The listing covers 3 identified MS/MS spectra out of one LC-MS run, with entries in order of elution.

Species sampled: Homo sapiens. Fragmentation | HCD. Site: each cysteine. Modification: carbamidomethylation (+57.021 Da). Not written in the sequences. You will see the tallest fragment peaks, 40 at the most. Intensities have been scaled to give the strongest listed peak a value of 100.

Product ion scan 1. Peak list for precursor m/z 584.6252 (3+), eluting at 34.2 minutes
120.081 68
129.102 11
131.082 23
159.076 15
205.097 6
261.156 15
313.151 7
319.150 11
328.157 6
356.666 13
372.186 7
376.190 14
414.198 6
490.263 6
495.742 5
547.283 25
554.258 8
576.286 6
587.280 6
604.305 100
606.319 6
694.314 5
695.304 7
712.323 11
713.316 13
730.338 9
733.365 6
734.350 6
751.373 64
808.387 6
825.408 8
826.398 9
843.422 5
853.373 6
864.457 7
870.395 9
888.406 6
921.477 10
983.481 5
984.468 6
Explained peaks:
261.16,y2
131.08,y2++
490.26,y4
547.28,y5
604.31,y6
751.37,y7
376.19,y7++
864.46,y8
921.48,y9
159.08,b2
730.34,b8
888.41,b10
129.10,y1-H2O
372.19,y3-NH3
587.28,y6-NH3
733.37,y7-H2O
734.35,y7-NH3
554.26,b6-H2O
712.32,b8-H2O
713.32,b8-NH3
870.40,b10-H2O
983.48,b11-H2O
984.47,b11-NH3
205.10,int(FG)
313.15,int(PTN)
414.20,int(PTNT)
120.08,immonium F
Peptide: SAPTNTGTTGLFGGTQNK
Match probability: 99%
Formula: C73H118N22O28 | Calculated monoisotopic mass: 1750.8486 Da | Backbone bonds with an ion: 9 of 17

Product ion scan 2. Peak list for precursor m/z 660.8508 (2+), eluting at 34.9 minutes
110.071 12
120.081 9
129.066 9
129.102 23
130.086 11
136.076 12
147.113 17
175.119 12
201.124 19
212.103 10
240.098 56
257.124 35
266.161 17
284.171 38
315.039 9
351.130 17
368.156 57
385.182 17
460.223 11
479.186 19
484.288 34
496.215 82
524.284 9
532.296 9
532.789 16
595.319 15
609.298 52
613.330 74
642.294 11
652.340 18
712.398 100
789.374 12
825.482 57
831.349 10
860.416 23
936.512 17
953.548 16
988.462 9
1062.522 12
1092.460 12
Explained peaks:
147.11,y1
284.17,y2
484.29,y4
613.33,y5
712.40,y6
825.48,y7
953.55,y8
240.10,b2
368.16,b3
496.22,b4
609.30,b5
129.10,y1-H2O
130.09,y1-NH3
266.16,y2-H2O
595.32,y5-H2O
936.51,y8-NH3
532.30,y9-H2O++
532.79,y9-NH3++
351.13,b3-NH3
479.19,b4-NH3
212.10,a2
652.34,p-NH3++
201.12,int(SL)
257.12,int(QQ)
385.18,int(QQQ)
110.07,immonium H
Peptide: [Gln->pyro-Glu]-QQQQLVESLHK
Match probability: 99%
Formula: C57H93N17O19 | Calculated monoisotopic mass: 1319.6834 Da | Backbone bonds with an ion: 8 of 10

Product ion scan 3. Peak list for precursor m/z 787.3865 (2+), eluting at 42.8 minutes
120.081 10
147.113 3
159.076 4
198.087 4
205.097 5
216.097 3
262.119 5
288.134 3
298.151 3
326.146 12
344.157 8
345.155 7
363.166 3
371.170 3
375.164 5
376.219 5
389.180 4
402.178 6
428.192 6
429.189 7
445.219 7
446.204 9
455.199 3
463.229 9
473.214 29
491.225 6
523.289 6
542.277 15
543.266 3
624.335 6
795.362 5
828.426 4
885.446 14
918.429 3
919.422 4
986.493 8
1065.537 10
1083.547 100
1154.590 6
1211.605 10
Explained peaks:
147.11,y1
376.22,y4
523.29,y5
624.34,y6
828.43,y8
885.45,y9
986.49,y10
1083.55,y11
542.28,y11++
1154.59,y12
1211.61,y13
205.10,b2
262.12,b3
363.17,b4
491.23,b6
1065.54,y11-H2O
345.16,b4-H2O
402.18,b5-H2O
473.21,b6-H2O
463.23,a6
159.08,int(GT)
198.09,int(GGT-H2O)
216.10,int(GGT)
120.08,immonium F
Peptide: FGGTGAPTGGFTFGTAK
Match probability: 99%
Formula: C72H104N18O22 | Calculated monoisotopic mass: 1572.7573 Da | Backbone bonds with an ion: 12 of 16